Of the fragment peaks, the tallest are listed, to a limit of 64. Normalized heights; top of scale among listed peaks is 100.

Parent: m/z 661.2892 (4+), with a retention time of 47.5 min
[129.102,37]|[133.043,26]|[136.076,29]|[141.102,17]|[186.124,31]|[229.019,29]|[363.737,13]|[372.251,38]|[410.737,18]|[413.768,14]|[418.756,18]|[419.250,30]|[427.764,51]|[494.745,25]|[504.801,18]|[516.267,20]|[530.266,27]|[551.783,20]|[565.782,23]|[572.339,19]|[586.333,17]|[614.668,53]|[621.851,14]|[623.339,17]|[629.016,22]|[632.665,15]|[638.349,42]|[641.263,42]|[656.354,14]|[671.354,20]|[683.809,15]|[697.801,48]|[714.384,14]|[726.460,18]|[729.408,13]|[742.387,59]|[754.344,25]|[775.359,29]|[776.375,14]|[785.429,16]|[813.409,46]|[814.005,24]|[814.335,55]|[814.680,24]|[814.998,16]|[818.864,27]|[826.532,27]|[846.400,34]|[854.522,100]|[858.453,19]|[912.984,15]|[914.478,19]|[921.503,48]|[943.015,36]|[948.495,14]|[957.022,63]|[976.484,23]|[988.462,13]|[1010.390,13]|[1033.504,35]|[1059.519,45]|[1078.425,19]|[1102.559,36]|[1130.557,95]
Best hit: KVHTEC[+57.0215]C[+57.0215]H[+57.0215]GDLLEC[+57.0215]ADDRADLA (10%); KVH[+57.0215]TEC[+57.0215]C[+57.0215]HGDLLEC[+57.0215]ADDRADLA (10%); KVHTEC[+57.0215]C[+57.0215]HGD[+57.0215]LLEC[+57.0215]ADDRADLA (5%); anything else (75%)
Same sequence; the site is what is uncertain.
Annotated peaks under the best match: 814.335 -> b20+++ M+1, 697.801 -> b11++, 641.263 -> b10++, 846.400 -> y8, 775.359 -> y7, 818.864 -> b13++, 133.043 -> imm(C(cam)), 754.344 -> b12++, 814.005 -> b20+++

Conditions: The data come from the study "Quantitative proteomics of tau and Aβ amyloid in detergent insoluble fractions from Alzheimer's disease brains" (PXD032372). The sample derives from Homo sapiens. Sample conditions: material: frontal cortex; clinical group: Alzheimer's disease. Enzyme: Lys-N. The mass spectrometer used was Orbitrap Eclipse, with HCD as the fragmentation method.